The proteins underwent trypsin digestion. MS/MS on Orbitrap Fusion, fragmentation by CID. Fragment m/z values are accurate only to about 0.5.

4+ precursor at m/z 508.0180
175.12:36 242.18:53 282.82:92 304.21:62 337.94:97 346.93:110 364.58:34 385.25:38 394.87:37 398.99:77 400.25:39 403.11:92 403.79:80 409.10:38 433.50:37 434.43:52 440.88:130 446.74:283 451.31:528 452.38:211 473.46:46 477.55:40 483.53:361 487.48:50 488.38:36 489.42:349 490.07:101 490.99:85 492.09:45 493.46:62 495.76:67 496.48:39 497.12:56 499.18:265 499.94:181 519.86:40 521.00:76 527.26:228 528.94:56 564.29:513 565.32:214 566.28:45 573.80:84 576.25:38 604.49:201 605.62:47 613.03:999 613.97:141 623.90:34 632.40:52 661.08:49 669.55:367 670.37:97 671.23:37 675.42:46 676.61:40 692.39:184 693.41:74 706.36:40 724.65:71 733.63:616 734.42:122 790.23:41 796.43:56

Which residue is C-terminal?
Arginine (R).

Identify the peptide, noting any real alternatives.
1) RDNGGGNGAKEPALQLFER: 99%

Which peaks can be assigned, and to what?
y(1) at 175.12, y(4)²⁺ at 282.82, y(2) at 304.21, y(5)²⁺ or b(11)-H2O³⁺ at 346.93, b(9)²⁺ at 400.25, b(14)³⁺ at 446.74, y(3) at 451.31, y(3) M+1 at 452.38, b(15)³⁺ at 489.42, b(16)³⁺ at 527.26, y(4) at 564.29, y(4) M+1 at 565.32, b(13)²⁺ at 613.03, b(14)²⁺ at 669.55, y(5) at 692.39, y(5) M+1 at 693.41, b(15)²⁺ at 733.63

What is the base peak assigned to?
m/z 613.03 is due to b(13)²⁺, that is, the first 13 residues (RDNGGGNGAKEPA), charge 2+.